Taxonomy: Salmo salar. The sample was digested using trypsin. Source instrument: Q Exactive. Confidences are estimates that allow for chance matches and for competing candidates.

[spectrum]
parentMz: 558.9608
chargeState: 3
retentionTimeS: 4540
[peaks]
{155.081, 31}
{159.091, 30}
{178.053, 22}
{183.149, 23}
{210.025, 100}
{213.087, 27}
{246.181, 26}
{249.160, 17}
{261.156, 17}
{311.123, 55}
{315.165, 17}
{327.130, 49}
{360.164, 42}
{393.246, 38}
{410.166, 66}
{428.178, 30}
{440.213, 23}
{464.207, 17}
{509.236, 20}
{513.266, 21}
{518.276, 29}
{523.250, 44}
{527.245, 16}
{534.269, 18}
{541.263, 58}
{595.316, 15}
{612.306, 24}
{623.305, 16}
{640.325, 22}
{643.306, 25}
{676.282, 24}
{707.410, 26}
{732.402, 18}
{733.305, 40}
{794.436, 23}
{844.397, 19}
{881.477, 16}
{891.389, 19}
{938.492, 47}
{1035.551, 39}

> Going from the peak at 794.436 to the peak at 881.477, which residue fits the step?
The interval measures 87.041 and matches serine (S), residue mass 87.032.

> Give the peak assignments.
246.181: y2 | 393.246: y3 | 707.410: y6 | 794.436: y7 | 881.477: y8 | 938.492: y9 | 1035.551: y10 | 518.276: y10^2 | 440.213: b4 | 541.263: b5 | 640.325: b6 | 523.250: b5-H2O | 623.305: b6-NH3 | 183.149: a2 | 513.266: a5 | 315.165: int NTV | 327.130: int PDN | 428.178: int PDNT | 527.245: int PDNTV

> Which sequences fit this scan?
1. LPDNTVPGSSSNIFVK (firm)

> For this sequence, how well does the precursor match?
The mass error is -1.1 ppm, as the calculated m/z is 558.9614.

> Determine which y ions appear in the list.
y2, y3, y6, y7, y8, y9 and y10.

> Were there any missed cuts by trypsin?
It has none.